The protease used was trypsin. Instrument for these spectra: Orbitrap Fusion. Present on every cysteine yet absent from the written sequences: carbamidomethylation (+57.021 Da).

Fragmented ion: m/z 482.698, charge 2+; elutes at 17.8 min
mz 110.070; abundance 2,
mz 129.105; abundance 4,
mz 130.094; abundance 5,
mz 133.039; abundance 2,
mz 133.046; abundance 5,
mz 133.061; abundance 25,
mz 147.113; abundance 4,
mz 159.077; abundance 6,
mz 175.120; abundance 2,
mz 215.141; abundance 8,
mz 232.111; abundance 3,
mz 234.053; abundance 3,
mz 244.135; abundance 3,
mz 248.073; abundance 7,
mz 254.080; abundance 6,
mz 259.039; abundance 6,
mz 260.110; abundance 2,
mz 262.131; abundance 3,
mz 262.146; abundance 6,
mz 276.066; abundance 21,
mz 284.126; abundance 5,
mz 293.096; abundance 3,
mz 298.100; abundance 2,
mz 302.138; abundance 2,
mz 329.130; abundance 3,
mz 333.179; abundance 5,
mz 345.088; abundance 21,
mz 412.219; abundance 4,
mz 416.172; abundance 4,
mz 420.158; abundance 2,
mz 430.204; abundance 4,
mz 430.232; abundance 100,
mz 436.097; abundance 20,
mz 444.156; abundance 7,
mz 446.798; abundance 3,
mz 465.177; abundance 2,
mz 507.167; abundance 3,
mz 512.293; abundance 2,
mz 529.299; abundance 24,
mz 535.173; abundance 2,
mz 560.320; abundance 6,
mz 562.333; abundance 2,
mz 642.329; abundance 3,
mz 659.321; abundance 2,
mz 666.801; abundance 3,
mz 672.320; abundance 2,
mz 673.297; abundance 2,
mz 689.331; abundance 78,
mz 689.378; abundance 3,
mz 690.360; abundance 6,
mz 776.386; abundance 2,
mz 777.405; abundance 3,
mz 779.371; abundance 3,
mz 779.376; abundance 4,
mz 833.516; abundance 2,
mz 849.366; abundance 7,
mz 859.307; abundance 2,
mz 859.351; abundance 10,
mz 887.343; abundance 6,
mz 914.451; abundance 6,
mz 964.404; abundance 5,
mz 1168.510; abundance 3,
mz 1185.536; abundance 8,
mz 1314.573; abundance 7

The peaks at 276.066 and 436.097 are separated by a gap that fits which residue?
The distance between the peaks is 160.031, which fits the residue mass of cysteine (C) with carbamidomethylation, 160.031.

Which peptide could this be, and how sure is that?
DCCVPADK
Est. probability: 0.99

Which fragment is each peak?
430.23 -> y4+, 689.33 -> y6+, 529.30 -> y5+, 276.07 -> b2+, 436.10 -> b3+, 849.37 -> y7+, 248.07 -> a2+, 333.18 -> y3+, 284.13 -> internal-PAD, 412.22 -> y4-H2O+, 147.11 -> y1+